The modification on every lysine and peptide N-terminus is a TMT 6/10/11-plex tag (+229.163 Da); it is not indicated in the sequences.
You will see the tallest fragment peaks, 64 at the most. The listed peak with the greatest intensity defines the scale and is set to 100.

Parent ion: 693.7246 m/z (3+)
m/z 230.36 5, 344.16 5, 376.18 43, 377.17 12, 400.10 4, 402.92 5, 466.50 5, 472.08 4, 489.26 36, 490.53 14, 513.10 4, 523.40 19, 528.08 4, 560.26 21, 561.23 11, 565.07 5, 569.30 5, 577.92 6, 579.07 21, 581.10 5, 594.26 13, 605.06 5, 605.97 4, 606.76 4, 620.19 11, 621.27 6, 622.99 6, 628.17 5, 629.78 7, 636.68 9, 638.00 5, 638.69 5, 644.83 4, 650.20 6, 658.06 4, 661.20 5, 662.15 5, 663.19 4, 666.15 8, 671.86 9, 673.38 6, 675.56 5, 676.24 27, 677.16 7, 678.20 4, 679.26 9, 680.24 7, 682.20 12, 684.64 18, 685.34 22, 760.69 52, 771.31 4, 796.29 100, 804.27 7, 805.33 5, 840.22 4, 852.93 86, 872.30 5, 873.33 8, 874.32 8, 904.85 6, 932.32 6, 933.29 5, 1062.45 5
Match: NFEALQIDDIMAIK
Confidence: almost certain, 99%
Other candidates: none in contention
Monoisotopic mass: 2078.1488 Da
Precursor mass error: +1.5 ppm
Intensity explained: 50%
Cleavages seen: 7 of 13
From protein: HMG box transcription factor BBX (BBX, Q8WY36)
Order not fixed by the main ion series: F2-E3, A4-Q6, D8-M11
Ion assignments: 344.16 is b1; 376.18 is y1; 377.17 is y1 iso1; 489.26 is y2; 523.40 is b7(2+); 560.26 is y3; 620.19 is b3; 760.69 is b11(2+); 796.29 is b12(2+); 852.93 is b13(2+); 932.32 is b6

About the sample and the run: The sample was prepared from Homo sapiens. Conditions of this sample: strain: WM3918; material: melanoma cells; genotype: CRKL overexpression; extract: anti-V5 immunoprecipitation; multiplexed groups: V5-tagged CRKL bait (6 replicates) and untagged CRKL control (5 replicates). The peptides result from digestion with trypsin. The instrument was Orbitrap Fusion Lumos, and the fragmentation method was CID. Fragments were measured at unit resolution, so match them within 0.5 m/z.